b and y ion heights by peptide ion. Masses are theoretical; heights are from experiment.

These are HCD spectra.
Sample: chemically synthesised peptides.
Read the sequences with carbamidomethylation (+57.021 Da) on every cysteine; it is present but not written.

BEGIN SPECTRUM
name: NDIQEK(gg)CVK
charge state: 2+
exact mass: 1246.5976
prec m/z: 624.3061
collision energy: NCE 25
147.113;300 [y1]
230.077;629 [b2]
343.161;509 [b3]
406.212;200 [y3]
509.771;420 [y7^2]
567.285;370 [y8^2]
648.350;350 [y4]
777.392;749 [y5]
905.451;999 [y6]
1018.535;320 [y7]
1101.499;280 [b8]
END SPECTRUM

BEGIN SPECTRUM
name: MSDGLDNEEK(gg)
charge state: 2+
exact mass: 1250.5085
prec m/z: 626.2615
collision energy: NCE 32
219.080;390 [b2]
261.156;999 [y1]
334.107;140 [b3]
390.198;330 [y2]
391.128;130 [b4]
504.212;50 [b5]
519.241;170 [y3]
619.239;50 [b6]
633.284;240 [y4]
748.311;330 [y5]
861.395;150 [y6]
862.325;60 [b8]
918.416;250 [y7]
1033.443;270 [y8]
1120.475;430 [y9]
END SPECTRUM

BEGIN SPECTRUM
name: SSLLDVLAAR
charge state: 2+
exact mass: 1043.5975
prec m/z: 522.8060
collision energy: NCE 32
175.071;110 [b2]
175.119;70 [y1]
246.156;50 [y2]
288.155;210 [b3]
317.193;140 [y3]
401.239;30 [b4]
430.277;270 [y4]
516.266;20 [b5]
529.346;350 [y5]
615.335;10 [b6]
644.373;999 [y6]
757.457;629 [y7]
870.541;130 [y8]
END SPECTRUM

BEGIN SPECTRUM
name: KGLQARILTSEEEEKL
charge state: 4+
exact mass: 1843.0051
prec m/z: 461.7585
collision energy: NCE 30
132.102;345 [y1]
186.124;36 [b2]
259.645;24 [y4^2]
260.197;452 [y2]
299.208;36 [b3]
324.166;36 [y5^2]
327.706;119 [b6^2]
384.248;309 [b7^2]
389.239;345 [y3]
432.203;12 [y7^2]
440.790;654 [b8^2]
491.314;904 [b9^2]
498.303;12 [b5]
518.282;523 [y4]
534.830;999 [b10^2]
599.351;951 [b11^2]
647.325;595 [y5]
654.405;36 [b6]
663.872;238 [b12^2]
728.394;36 [b13^2]
767.489;48 [b7]
776.367;71 [y6]
792.915;24 [b14^2]
863.399;24 [y7]
880.573;36 [b8]
END SPECTRUM

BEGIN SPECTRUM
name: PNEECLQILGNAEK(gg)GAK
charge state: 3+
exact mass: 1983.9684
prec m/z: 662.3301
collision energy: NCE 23
147.113;30 [y1]
212.103;40 [b2]
275.171;40 [y3]
341.146;60 [b3]
416.220;100 [y7^2]
444.730;120 [y8^2]
470.188;50 [b4]
501.272;200 [y9^2]
517.309;70 [y4]
557.814;90 [y10^2]
630.219;170 [b5]
646.352;120 [y5]
717.389;130 [y6]
743.303;170 [b6]
831.432;210 [y7]
871.361;669 [b7]
887.444;90 [y15^2]
888.453;999 [y8]
944.465;90 [y16^2]
984.445;539 [b8]
1001.537;420 [y9]
1097.530;100 [b9]
1114.621;140 [y10]
END SPECTRUM

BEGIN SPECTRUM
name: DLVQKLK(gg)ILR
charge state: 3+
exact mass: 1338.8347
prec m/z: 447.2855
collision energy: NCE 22
175.119;10 [y1]
229.118;210 [b2]
288.203;10 [y2]
322.216;10 [y4^2]
328.187;40 [b3]
378.758;20 [y5^2]
401.287;30 [y3]
442.806;90 [y6^2]
506.835;310 [y7^2]
556.369;999 [y8^2]
643.425;20 [y4]
756.509;20 [y5]
884.604;10 [y6]
END SPECTRUM